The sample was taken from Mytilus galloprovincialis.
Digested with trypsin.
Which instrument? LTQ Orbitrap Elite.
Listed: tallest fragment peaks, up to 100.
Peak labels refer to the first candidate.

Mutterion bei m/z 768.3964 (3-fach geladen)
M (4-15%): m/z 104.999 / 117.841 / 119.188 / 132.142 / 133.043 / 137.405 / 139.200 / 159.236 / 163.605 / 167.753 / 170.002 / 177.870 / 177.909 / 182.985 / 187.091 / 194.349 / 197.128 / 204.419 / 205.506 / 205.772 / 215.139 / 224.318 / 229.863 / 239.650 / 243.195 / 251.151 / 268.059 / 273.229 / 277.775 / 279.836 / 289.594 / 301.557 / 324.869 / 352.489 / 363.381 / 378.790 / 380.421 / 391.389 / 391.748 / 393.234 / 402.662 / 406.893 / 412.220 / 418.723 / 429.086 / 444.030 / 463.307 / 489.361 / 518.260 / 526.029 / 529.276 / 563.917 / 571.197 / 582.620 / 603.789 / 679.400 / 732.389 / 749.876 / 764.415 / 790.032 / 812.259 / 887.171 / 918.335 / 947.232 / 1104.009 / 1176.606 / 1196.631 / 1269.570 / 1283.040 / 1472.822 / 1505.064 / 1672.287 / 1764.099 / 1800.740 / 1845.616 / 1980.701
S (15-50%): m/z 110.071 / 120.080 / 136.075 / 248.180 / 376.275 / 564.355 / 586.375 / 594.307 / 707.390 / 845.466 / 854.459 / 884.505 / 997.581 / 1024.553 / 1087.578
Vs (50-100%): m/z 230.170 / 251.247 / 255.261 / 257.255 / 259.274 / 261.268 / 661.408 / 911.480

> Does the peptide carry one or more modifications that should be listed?
Yes, the peptide carries a TMT 6/10/11-plex tag on the N-terminus, carbamidomethylation on C10 and a TMT 6/10/11-plex tag on K17.

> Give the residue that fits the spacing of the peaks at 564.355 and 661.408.
The observed gap, 97.053, agrees with the residue mass of proline (P), 97.053.

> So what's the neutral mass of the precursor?
2302.167 Da, the result of (m/z minus 1.00728) times 3.

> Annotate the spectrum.
| m/z | ion |
|---|---|
| 376.275 | y1 |
| 463.307 | y2 |
| 564.355 | y3 |
| 661.408 | y4 |
| 393.234 | b1 |
| 594.307 | b3 |
| 707.390 | b4 |
| 854.459 | b5 |
| 911.480 | b6 |
| 679.400 | a4 |
| 120.080 | imm. F |
| 133.043 | imm. C(cam) |
| 136.075 | imm. Y |
| 230.170 | tag ion |

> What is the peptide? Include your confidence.
(+229.16)-YSNIFGIGDC(+57.02)TNAPTSK(+229.16)
Est. probability: 99%
Alternative assignments: n/a

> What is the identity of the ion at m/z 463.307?
Peak m/z 463.307 -> y2: the last 2 residues (SK), charge 1+.

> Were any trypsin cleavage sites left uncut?
There are none.

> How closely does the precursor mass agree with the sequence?
Expected m/z 768.3963; deviation +0.2 ppm.